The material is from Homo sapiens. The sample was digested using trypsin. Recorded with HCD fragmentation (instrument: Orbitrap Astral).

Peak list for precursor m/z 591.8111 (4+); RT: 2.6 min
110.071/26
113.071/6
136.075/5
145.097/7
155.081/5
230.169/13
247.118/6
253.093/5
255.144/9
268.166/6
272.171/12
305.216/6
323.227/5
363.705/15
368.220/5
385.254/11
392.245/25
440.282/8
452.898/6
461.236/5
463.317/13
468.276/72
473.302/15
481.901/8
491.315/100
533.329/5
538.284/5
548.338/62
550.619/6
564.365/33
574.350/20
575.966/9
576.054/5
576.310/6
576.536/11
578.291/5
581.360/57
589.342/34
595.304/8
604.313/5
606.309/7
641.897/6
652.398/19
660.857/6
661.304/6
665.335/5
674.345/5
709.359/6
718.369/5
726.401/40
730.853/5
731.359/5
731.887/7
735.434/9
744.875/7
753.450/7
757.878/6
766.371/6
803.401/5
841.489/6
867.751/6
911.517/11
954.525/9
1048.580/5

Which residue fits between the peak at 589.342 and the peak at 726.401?
The observed gap, 137.059, agrees with the residue mass of histidine (H), 137.059.

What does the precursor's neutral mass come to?
Multiplying (m/z − 1.00728) by 4 gives a neutral mass of 2363.215 Da.

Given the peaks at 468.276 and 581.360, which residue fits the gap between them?
The two peaks differ by 113.084; this matches leucine or isoleucine (L/I), residue mass 113.084.

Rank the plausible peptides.
#1 [+304.2071]-YLATASTM[+15.9949]DHARHGFLPR | 0.99

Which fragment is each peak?
272.17 is y2; 385.25 is y3; 589.34 is y5; 726.40 is y6; 363.71 is y6(2+); 468.28 is b1; 581.36 is b2; 652.40 is b3; 753.45 is b4; 911.52 is b6; 255.14 is y2-NH3; 735.43 is b4-H2O; 440.28 is a1; 110.07 is imm. H; 136.08 is imm. Y